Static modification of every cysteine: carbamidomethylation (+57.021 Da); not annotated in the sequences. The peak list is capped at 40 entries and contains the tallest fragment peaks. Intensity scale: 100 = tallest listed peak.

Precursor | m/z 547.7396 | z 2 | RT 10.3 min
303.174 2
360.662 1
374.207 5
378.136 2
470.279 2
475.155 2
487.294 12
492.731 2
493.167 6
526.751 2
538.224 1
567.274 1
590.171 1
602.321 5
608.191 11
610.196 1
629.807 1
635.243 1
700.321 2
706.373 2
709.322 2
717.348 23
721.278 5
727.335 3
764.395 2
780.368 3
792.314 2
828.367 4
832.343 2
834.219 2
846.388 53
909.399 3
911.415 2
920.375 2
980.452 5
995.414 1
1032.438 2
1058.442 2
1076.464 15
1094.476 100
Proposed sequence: (pyro)-QHEDDLAQR [near certain]
Modified residues: cyclisation to pyroglutamate on the N-terminus | Molecular formula: C44H67N15O18 | Calculated monoisotopic mass: 1093.4789 Da | Intensity explained: 81% | Backbone bonds with an ion: 7 of 8 | Source protein: Uncharacterized protein (PDIGIT_LOCUS4824, A0A9W4XNP3) | Observed mass: 1093.465 Da
Marked peaks: y2 = 303.17, y3 = 374.21, b3 = 378.14, y4-NH3 = 470.28, b4-H2O = 475.16, y4 = 487.29, b4 = 493.17, b5-H2O = 590.17, y5 = 602.32, b5 = 608.19, y6-NH3 = 700.32, y6 = 717.35, b6 = 721.28, b7 = 792.31, y7-H2O = 828.37, y7 = 846.39, b8 = 920.38, parent = 1094.48

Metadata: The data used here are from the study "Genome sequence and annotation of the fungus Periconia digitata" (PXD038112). This one is from Periconia digitata. Conditions of this sample: strain: Y3 (CNCM I-4278); material: mycelium. Digestion of the proteins employed trypsin. These spectra were measured on timsTOF Pro.